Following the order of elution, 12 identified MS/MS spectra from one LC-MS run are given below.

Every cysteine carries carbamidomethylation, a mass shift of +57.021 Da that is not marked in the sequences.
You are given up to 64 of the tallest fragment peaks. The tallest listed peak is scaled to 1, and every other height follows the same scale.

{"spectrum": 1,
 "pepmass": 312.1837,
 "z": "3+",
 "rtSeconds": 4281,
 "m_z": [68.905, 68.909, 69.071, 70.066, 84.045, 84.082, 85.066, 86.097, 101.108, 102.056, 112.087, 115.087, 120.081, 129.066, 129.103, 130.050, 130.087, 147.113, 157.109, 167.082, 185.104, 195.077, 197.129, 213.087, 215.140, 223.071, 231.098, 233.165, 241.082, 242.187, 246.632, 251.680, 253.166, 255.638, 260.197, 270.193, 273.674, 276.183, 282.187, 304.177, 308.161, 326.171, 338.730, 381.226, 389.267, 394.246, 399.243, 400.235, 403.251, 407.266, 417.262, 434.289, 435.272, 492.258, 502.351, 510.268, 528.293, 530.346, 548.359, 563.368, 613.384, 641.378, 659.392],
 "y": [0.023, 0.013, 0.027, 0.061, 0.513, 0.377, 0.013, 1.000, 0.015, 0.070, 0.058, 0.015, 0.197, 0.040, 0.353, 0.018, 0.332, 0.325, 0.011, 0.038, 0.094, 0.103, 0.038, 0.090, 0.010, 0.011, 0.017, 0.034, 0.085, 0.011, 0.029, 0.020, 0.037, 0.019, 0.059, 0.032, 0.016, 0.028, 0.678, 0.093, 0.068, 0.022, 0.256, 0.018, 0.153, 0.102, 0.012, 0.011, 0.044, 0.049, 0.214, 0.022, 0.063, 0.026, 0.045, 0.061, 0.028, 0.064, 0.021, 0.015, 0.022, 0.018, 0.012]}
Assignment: EEIRFLK
Reliability: 0.99
Share of listed intensity explained: 80%
Fragment ions:
mz,ion
86.097,immonium L/I
282.187,y4^2+
84.045,immonium E-H2O
84.082,immonium K-NH3
129.103,y1-H2O
130.087,y1-NH3
147.113,y1
338.730,y5^2+
417.262,int. IRF
120.081,immonium F
394.246,y6-H2O^2+
304.177,int. RF
241.082,b2-H2O
102.056,a1
530.346,int. IRFL
510.268,b4-H2O
260.197,y2
112.087,immonium R-NH3
407.266,y3
403.251,y6^2+
270.193,int. IR
276.183,int. RF-CO
255.638,b4-H2O^2+
231.098,a2
273.674,y4-NH3^2+
563.368,y4
101.108,immonium K
242.187,y2-H2O

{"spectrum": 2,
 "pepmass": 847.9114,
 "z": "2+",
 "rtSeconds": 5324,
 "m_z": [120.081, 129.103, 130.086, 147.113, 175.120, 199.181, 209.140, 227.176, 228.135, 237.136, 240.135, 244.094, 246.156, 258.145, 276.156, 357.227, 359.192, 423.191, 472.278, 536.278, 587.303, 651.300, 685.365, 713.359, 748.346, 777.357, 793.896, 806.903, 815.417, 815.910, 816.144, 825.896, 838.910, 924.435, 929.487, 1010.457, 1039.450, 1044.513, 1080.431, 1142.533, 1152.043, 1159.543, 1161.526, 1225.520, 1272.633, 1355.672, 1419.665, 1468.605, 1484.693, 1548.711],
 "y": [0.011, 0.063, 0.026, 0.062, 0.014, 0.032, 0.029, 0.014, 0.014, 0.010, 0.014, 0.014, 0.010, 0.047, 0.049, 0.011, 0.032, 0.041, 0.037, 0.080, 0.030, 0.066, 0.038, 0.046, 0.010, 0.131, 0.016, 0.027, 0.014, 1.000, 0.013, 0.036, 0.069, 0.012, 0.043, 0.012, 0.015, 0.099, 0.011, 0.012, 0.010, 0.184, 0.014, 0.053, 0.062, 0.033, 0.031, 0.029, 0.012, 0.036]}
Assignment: TVRQAEMLDDLM[+15.9949]EK
Reliability: 0.99
Share of listed intensity explained: 78%
Fragment ions:
mz,ion
815.910,parent-CH4SO^2+
1159.543,b10
1044.513,b9
536.278,y4
838.910,parent-H2O^2+
651.300,y5
129.103,y1-H2O
147.113,y1
1272.633,b11
276.156,y2
258.145,y2-H2O
929.487,b8
423.191,y3
685.365,b6
472.278,y4-CH4SO
1548.711,b13
1355.672,b12-CH4SO
359.192,y3-CH4SO
1419.665,b12
587.303,y5-CH4SO
130.086,y1-NH3
815.417,y7-CH4SO
1010.457,y8
357.227,b3

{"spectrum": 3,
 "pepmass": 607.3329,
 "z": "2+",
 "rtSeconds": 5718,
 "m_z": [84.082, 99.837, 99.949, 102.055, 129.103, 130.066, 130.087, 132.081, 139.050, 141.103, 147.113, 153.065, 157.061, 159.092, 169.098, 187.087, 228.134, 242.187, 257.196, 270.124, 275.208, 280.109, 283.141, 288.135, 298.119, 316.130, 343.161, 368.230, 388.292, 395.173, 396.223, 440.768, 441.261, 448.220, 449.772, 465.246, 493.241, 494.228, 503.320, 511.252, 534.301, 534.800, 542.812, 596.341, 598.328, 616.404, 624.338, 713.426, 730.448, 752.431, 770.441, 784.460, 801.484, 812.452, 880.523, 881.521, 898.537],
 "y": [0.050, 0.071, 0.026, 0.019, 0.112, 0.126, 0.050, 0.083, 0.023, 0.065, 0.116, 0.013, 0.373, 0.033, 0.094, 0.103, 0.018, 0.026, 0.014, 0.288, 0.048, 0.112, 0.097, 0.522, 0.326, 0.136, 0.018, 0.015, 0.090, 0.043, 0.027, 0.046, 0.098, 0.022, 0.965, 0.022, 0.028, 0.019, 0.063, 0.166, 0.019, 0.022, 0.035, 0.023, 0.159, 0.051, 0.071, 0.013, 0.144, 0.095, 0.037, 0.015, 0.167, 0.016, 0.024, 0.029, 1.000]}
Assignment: EWPANLDLKK
Reliability: 0.99
Share of listed intensity explained: 77%
Fragment ions:
mz,ion
898.537,y8
449.772,y8^2+
288.135,a2
298.119,b2-H2O
801.484,y7
511.252,int. PANLD
598.328,parent-H2O^2+
730.448,y6
316.130,b2
147.113,y1
129.103,y1-H2O
441.261,y8-NH3^2+
283.141,int. PAN
169.098,int. PA
388.292,y3
624.338,int. PANLDL
141.103,int. PA-CO
503.320,y4
616.404,y5
130.087,y1-NH3
84.082,immonium K-NH3
275.208,y2
440.768,y8-H2O^2+
395.173,b3-H2O
542.812,y9^2+
159.092,immonium W
396.223,int. PANL
242.187,int. LK
880.523,y8-H2O
534.800,y9-NH3^2+ isotope
102.055,a1
534.301,y9-NH3^2+
343.161,int. NLD
228.134,int. NL
784.460,y7-NH3
257.196,y2-H2O
713.426,y6-NH3

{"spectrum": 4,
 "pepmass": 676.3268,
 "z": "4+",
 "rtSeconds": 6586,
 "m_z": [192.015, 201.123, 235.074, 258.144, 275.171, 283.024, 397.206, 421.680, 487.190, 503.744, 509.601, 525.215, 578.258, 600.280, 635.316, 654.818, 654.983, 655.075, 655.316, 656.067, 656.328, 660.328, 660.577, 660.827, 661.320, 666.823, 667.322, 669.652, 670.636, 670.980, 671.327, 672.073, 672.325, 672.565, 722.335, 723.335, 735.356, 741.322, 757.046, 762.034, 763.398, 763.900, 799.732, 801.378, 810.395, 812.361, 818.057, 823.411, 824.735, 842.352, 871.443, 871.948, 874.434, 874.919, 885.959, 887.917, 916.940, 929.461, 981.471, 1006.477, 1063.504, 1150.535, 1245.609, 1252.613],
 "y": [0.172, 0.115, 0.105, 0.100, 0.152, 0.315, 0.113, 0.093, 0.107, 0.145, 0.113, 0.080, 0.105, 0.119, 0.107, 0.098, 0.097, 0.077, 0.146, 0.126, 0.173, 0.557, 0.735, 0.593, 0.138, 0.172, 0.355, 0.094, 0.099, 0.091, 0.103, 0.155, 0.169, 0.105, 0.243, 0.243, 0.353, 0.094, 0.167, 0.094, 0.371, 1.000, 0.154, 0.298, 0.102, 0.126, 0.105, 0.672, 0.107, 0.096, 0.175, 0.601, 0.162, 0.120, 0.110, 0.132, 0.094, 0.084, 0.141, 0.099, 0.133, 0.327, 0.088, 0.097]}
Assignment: SM[+15.9949]AENRHLQYERFIVAYGENMK
Reliability: 0.90
Share of listed intensity explained: 36%
Fragment ions:
mz,ion
660.577,parent-CH4SO^4+ isotope
823.411,y20^3+
660.827,parent-CH4SO^4+ 2nd isotope
660.328,parent-CH4SO^4+
801.378,y13-H2O^2+
672.325,parent-NH3^4+ isotope
874.434,y14^2+
672.073,parent-NH3^4+
799.732,y19^3+
981.471,b16^2+
887.917,b14-NH3^2+
812.361,y7
235.074,b2
578.258,y5
810.395,y13^2+
842.352,b7
741.322,y6
421.680,b7^2+

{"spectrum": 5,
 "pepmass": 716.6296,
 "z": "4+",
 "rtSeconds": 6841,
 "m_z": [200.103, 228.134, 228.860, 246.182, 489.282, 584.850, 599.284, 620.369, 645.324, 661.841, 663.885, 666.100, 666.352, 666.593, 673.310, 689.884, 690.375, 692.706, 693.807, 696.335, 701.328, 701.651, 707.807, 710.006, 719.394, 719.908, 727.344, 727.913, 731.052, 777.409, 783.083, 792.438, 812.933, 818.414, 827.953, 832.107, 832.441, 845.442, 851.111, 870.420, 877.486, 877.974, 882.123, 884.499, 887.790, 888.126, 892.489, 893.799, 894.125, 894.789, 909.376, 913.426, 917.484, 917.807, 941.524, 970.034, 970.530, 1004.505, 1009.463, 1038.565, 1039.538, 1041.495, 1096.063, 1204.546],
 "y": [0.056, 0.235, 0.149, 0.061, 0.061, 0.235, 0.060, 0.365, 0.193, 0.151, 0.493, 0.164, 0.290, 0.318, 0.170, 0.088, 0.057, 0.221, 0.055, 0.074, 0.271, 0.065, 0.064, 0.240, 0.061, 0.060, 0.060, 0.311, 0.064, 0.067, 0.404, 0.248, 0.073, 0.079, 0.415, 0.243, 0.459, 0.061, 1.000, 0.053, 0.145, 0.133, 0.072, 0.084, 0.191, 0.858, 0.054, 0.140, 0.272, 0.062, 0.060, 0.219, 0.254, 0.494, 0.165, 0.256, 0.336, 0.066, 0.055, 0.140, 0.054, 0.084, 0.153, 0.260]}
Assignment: LAQGFGVDHGQVAEQSAGVLQLRQQAR
Reliability: 0.99
Share of listed intensity explained: 54%
Fragment ions:
mz,ion
851.111,y24^3+
663.885,y12^2+
832.441,y23^3+ isotope
827.953,y15^2+
783.083,y22^3+
620.369,y11^2+
970.530,y18^2+ isotope
727.913,y13^2+
894.125,y25^3+ isotope
970.034,y18^2+
917.484,y26^3+
792.438,y14^2+
832.107,y23^3+
584.850,y10^2+
228.134,int. QV
692.706,y19^3+
941.524,y17^2+
1096.063,y20^2+
877.486,y16^2+
1038.565,y19^2+
893.799,y25^3+
696.335,b14-H2O^2+
731.052,y20^3+
719.394,y13-NH3^2+
200.103,int. AQ

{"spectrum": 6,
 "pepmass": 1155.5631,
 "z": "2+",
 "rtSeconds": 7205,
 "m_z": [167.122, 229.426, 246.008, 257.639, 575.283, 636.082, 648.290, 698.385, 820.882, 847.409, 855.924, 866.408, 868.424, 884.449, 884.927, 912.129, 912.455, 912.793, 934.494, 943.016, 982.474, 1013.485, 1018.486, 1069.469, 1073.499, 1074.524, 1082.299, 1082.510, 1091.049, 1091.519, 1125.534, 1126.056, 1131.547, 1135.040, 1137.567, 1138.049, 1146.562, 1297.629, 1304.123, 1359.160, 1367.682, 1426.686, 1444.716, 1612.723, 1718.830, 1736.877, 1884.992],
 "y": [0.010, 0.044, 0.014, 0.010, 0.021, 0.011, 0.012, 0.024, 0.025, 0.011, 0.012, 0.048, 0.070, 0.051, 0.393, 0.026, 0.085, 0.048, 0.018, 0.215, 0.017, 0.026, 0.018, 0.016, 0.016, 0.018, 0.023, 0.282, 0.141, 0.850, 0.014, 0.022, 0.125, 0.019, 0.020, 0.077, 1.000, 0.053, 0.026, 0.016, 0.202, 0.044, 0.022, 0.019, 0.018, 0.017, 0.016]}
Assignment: EALIDRGEEFAGRGSFPMAEK
Reliability: 0.90
Share of listed intensity explained: 53%
Fragment ions:
mz,ion
1146.562,parent-H2O^2+
884.927,y16^2+
1082.510,b20^2+
1091.049,y20^2+
868.424,b16^2+
1297.629,y12
884.449,b8
866.408,y8
1426.686,y13
1013.485,b9
698.385,b6
1444.716,b13
575.283,y5
1612.723,y15
1718.830,b16-NH3
982.474,b18^2+
1073.499,b20-H2O^2+

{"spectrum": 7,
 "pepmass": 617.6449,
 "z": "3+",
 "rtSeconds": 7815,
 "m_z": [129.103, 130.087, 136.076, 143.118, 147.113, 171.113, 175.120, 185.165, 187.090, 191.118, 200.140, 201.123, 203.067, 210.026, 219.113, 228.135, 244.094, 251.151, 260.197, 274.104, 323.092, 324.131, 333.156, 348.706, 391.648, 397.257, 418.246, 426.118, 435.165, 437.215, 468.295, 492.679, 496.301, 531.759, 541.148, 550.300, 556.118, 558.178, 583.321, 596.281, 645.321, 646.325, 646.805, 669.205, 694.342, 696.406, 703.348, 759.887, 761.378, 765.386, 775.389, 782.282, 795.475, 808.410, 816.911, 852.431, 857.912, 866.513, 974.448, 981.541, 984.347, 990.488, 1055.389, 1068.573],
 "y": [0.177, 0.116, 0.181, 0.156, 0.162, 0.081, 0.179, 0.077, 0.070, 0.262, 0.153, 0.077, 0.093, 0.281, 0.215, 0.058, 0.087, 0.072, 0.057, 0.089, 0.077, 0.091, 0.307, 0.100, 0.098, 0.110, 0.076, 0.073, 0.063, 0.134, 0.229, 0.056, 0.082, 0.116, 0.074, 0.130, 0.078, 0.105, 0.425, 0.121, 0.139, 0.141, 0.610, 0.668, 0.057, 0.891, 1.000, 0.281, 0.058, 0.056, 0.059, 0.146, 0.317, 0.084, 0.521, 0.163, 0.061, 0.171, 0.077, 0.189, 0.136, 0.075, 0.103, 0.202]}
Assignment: FANILTEACSLQRGDR
Reliability: 0.99
Share of listed intensity explained: 34%
Fragment ions:
mz,ion
703.348,y12^2+
646.805,y11^2+
816.911,y14^2+
333.156,b3
759.887,y13^2+
191.118,a2
219.113,b2
175.120,y1
852.431,y15^2+
596.281,y10^2+
531.759,y9^2+
974.448,y8-NH3
694.342,y12-H2O^2+

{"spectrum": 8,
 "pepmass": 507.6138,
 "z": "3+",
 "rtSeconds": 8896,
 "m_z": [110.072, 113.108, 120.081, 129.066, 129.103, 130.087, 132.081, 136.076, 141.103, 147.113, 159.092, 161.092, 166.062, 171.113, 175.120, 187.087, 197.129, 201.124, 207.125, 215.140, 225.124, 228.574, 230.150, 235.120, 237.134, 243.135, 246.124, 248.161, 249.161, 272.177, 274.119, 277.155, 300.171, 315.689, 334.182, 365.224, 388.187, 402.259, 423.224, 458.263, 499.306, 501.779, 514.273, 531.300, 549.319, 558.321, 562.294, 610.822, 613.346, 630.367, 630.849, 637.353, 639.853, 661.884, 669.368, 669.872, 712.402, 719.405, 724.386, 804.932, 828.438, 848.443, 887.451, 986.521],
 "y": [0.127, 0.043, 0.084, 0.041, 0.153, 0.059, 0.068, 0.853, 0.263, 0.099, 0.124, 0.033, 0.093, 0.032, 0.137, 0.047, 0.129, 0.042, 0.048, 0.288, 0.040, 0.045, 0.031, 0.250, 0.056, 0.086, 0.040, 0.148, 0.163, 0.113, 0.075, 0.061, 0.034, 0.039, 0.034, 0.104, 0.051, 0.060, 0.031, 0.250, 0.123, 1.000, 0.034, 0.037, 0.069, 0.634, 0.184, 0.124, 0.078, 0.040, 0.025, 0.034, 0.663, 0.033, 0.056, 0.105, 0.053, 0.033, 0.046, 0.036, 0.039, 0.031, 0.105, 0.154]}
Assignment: ELYLSWVVEARR
Reliability: 0.99
Share of listed intensity explained: 61%
Fragment ions:
mz,ion
501.779,y8^2+
136.076,immonium Y
639.853,y10^2+
558.321,y9^2+
215.140,a2
458.263,y7^2+
249.161,int. LY-CO
175.120,y1
159.092,immonium W
365.224,y6^2+
243.135,b2
613.346,y5-NH3
274.119,int. SW
549.319,y9-H2O^2+
277.155,int. LY
402.259,y3
388.187,b3-H2O
201.124,int. LS
246.124,int. SW-CO
630.367,y5
225.124,b2-H2O
315.689,y5^2+
531.300,y4
514.273,y4-NH3
630.849,y10-H2O^2+

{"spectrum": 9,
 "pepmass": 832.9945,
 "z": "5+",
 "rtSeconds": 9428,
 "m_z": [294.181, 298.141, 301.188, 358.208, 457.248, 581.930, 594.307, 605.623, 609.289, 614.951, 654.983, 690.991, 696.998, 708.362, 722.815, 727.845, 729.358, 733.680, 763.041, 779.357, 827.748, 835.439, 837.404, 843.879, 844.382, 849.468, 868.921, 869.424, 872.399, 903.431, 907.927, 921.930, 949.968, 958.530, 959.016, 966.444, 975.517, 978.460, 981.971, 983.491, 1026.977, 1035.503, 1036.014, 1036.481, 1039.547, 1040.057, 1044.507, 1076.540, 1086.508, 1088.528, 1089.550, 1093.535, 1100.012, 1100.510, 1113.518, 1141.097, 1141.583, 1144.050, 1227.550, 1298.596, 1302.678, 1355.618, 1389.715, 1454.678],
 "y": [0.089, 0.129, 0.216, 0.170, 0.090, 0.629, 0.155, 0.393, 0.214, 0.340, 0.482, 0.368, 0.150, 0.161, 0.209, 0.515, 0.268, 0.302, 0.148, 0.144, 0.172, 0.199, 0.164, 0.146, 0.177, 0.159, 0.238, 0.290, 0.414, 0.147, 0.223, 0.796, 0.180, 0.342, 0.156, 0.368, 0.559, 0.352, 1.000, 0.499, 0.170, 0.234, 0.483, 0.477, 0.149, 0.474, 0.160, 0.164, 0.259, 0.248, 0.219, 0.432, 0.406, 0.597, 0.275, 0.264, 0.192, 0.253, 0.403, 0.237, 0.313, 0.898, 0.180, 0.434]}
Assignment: STVHDQEHIMEHLEGVIDQPEAEM[+15.9949]SPQELQLHYFK
Reliability: 0.90
Share of listed intensity explained: 43%
Fragment ions:
mz,ion
981.971,y16^2+
921.930,b16^2+
581.930,b15^3+
1100.510,b19^2+ isotope
654.983,y16^3+
872.399,b15^2+
1100.012,b19^2+
690.991,b18^3+
978.460,b17^2+
614.951,b16^3+
1302.678,y10
733.680,b19^3+
869.424,y14^2+ isotope
868.921,y14^2+
722.815,b12^2+
835.439,y6
1389.715,y11
949.968,y16-CH4SO^2+
844.382,b14^2+ isotope
1026.977,b18-H2O^2+
594.307,y4
843.879,b14^2+
779.357,b13^2+
298.141,int. PEA
457.248,y3
294.181,y2
Probably mixed in: VLVGANFEEVAFDEK (2+, m/z 833.92): y5 609.289, y7 837.404, y8 966.444, y10 1227.550, y11 1298.596, y12 1355.618, y13 1454.678

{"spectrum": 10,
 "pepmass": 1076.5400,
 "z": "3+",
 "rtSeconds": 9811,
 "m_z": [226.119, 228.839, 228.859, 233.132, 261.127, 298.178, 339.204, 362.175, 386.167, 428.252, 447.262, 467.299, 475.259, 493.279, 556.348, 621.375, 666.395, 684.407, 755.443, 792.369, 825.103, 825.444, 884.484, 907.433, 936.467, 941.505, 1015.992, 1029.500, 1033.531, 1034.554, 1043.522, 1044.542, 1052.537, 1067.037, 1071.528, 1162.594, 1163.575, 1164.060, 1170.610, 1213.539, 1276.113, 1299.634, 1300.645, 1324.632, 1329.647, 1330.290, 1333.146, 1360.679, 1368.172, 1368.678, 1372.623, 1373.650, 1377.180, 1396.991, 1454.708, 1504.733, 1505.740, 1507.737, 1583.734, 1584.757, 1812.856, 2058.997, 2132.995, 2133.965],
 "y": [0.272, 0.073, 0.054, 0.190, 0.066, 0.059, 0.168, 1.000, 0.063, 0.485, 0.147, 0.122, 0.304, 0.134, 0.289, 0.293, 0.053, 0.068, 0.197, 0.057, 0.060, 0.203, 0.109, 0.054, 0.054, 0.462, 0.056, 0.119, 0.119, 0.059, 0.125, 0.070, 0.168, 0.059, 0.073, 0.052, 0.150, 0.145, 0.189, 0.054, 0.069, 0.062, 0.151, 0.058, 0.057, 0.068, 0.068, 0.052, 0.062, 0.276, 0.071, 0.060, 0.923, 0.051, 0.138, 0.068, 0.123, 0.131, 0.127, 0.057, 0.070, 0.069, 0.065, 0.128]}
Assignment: TLM[+15.9949]IPGPQLKPWEEYEETQGEAQKPQLA
Reliability: 0.90
Share of listed intensity explained: 70%
Fragment ions:
mz,ion
362.175,b3
1377.180,y24^2+
428.252,y4
941.505,y9
475.259,b4
621.375,int. PGPQLK
556.348,y5
1368.678,y24-NH3^2+
226.119,int. PQ
755.443,y7
233.132,int. LM[+15.9949]-CO
1170.610,y11
339.204,int. PQL
1052.537,y10-NH3
1163.575,b20-H2O^2+
447.262,a4
1164.060,b20-NH3^2+
493.279,int. PGPQL
467.299,int. PQLK
1029.500,b17^2+
884.484,y8
684.407,y6
1504.733,b26-NH3^2+
261.127,int. LM[+15.9949]
2132.995,y18
386.167,int. QGEA
1368.172,y24-H2O^2+
298.178,b3-CH4SO

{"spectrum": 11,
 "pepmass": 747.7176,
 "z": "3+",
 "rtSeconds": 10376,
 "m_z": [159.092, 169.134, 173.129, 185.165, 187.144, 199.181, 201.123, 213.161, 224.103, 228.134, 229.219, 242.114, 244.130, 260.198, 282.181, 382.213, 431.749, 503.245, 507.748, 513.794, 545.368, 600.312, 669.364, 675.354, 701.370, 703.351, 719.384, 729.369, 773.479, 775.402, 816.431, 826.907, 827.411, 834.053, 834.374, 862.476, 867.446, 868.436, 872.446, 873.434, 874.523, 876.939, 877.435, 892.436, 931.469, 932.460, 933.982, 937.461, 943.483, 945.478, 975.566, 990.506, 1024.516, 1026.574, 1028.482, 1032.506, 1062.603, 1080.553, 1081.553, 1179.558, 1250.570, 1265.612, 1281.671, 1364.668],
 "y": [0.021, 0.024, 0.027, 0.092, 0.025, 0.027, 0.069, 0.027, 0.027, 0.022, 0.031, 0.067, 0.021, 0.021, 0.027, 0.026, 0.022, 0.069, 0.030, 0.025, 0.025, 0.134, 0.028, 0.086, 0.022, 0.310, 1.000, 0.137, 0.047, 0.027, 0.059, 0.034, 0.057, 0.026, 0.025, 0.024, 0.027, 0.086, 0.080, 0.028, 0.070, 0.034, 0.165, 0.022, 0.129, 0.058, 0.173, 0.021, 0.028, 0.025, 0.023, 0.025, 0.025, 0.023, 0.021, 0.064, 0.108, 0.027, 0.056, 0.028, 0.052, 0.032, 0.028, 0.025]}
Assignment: GAAVRVDFDTM[+15.9949]STTDLLTALK
Reliability: 0.90
Share of listed intensity explained: 15%
Fragment ions:
mz,ion
931.469,b9
1062.603,y10
874.523,y8
1032.506,b10
816.431,b8
773.479,y7
507.748,b10-H2O^2+
1179.558,b11
669.364,b7
545.368,y5
975.566,y9
260.198,y2

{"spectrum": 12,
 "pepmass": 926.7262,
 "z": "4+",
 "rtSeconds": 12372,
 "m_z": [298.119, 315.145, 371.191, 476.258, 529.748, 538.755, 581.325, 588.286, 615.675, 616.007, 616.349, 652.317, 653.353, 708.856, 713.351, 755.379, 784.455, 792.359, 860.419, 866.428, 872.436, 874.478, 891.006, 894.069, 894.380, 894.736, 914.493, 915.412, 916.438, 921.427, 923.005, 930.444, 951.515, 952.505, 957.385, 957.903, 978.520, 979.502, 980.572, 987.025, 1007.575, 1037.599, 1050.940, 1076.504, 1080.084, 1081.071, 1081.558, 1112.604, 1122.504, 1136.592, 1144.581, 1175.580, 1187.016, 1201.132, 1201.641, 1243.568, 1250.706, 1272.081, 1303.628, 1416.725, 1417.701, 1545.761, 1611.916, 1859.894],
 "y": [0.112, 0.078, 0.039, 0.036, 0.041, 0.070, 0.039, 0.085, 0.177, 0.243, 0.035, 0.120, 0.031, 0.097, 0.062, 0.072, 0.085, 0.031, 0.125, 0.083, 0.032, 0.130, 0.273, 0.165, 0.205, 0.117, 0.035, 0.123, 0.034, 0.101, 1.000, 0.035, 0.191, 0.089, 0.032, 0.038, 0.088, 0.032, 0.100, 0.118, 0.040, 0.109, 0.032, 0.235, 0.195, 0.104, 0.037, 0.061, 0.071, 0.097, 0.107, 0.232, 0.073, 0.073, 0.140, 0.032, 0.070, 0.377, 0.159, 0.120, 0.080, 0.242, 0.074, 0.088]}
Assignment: DIERAQFSEVQLEWQPPPFRWLPVGPHIM[+15.9949]GK
Reliability: 0.90
Share of listed intensity explained: 66%
Fragment ions:
mz,ion
923.005,y16^2+
891.006,y16-CH4SO^2+
616.007,y16^3+ isotope
1545.761,b13
1076.504,b9
1175.580,b10
1080.084,y18^2+
951.515,y9
615.675,y16^3+
1303.628,b11
1201.641,y20^2+ isotope
874.478,y15^2+
860.419,b7
1416.725,b12
652.317,b11^2+
987.025,y17^2+
1144.581,y19^2+
921.427,b15-H2O^2+
708.856,b12^2+
1859.894,b15
978.520,y17-NH3^2+
588.286,b10^2+
866.428,b14^2+
315.145,int. WQ
1201.132,y20^2+
755.379,y7
538.755,b9^2+
713.351,b6
529.748,b9-H2O^2+
371.191,int. QLE
476.258,y9^2+
930.444,b15^2+
914.493,y16-NH3^2+

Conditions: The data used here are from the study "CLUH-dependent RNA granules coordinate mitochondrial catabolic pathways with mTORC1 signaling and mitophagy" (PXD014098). Biological source: Mus musculus. Recorded for this sample: material: primary hepatocytes; genotype: liver-specific Cluh knockout. Proteolysis was carried out with trypsin. Mass spectrometer: Q Exactive. Fragmentation method: HCD.